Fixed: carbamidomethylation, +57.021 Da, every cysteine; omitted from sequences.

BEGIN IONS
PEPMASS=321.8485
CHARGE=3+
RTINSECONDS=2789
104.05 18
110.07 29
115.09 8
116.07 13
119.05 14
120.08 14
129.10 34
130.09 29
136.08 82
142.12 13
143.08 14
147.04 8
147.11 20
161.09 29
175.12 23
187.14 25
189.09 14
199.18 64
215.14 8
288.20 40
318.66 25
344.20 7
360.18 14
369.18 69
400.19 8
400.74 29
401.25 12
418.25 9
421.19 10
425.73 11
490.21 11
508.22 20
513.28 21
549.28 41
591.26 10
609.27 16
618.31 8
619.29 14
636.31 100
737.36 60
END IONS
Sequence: LITSMRDK [confident, 99%]
Mass error: +1.8 ppm
Backbone bonds with an ion: 6 of 7
Taxon: Homo sapiens
Observed mass: 962.524 Da
Fragment matches: 104.05 immonium M | 129.10 y1-H2O | 130.09 y1-NH3 | 147.11 y1 | 161.09 int TS-CO | 187.14 int IT-CO | 189.09 int TS | 199.18 a2 | 215.14 int IT | 318.66 y5 2+ | 360.18 y6-H2O 2+ | 369.18 y6 2+ | 418.25 y3 | 425.73 y7 2+ | 490.21 int SMRD | 549.28 y4 | 618.31 y5-H2O | 619.29 y5-NH3 | 636.31 y5 | 737.36 y6

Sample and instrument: Derived from Homo sapiens. The sample: material: cells; extract: HLA class I bound peptides (immunoprecipitation); fraction: SCX fraction 3. Fragmentation was done with HCD.